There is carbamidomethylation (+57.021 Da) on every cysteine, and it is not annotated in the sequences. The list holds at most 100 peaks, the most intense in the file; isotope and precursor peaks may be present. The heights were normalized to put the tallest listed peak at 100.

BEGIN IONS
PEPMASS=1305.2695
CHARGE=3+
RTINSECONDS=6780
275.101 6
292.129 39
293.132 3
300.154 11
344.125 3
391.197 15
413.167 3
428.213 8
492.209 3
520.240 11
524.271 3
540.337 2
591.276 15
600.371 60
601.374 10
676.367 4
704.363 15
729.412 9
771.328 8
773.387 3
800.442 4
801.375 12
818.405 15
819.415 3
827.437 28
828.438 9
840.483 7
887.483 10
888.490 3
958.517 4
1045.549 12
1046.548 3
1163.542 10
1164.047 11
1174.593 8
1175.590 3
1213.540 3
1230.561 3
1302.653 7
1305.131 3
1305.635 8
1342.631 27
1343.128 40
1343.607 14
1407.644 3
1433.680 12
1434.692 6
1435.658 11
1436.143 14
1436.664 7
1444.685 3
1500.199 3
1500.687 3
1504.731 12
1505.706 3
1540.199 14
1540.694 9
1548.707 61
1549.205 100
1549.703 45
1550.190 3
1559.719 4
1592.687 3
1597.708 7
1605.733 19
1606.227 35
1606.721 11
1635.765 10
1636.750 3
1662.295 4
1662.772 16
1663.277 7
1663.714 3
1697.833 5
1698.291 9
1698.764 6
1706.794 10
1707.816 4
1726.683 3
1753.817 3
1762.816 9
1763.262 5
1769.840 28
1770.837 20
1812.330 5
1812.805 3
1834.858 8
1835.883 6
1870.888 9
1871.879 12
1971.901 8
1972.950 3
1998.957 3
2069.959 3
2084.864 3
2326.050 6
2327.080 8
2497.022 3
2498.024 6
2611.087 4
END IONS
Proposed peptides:
- YQVEALNPEGEPFNPEQHQAMAMQESASAEPGSVLK | high
PTMs: none | Chemical formula: C168H257N45O59S2 | Calculated monoisotopic mass: 3912.7935 Da | Explained intensity: 70% | Protein match: Protein GrpE (grpE, Q9HV42) | Taxon: Pseudomonas aeruginosa | Precursor neutral mass: 3912.787 Da
Peak annotations: 600.371 y6; 729.412 y7; 800.442 y8; 887.483 y9; 958.517 y10; 1045.549 y11; 1174.593 y12; 1302.653 y13; 1433.680 y14; 1504.731 y15; 1635.765 y16; 1706.794 y17; 1834.858 y18; 1971.901 y19; 2326.050 y22; 1163.542 y22++; 1342.631 y25++; 1435.658 y27++; 1500.199 y28++; 1548.707 y29++; 1605.733 y30++; 292.129 b2; 391.197 b3; 520.240 b4; 591.276 b5; 704.363 b6; 818.405 b7; 1230.561 b11; 1540.199 y29-NH3++; 1753.817 y33-NH3++; 275.101 b2-NH3; 801.375 b7-NH3; 1213.540 b11-NH3; 676.367 a6; 300.154 internal VEA; 413.167 internal PEGE; 428.213 internal QVEA; 293.132 b2 isotope; 601.374 y6 isotope; 819.415 b7 isotope; 888.490 y9 isotope; 1046.548 y11 isotope; 1164.047 y22++ isotope; 1175.590 y12 isotope; 1343.128 y25++ isotope; 1434.692 y14 isotope; 1540.694 y29-NH3++ isotope; 1549.205 y29++ isotope; 1549.703 y29++ 2nd isotope; 1606.227 y30++ isotope; 1606.721 y30++ 2nd isotope

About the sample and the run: The sample material stems from Pseudomonas aeruginosa PAO1. The sample: strain: PAO1; material: cell lysate; medium: iron-starvation medium. The digesting enzyme was trypsin. Acquisition instrument: Q Exactive.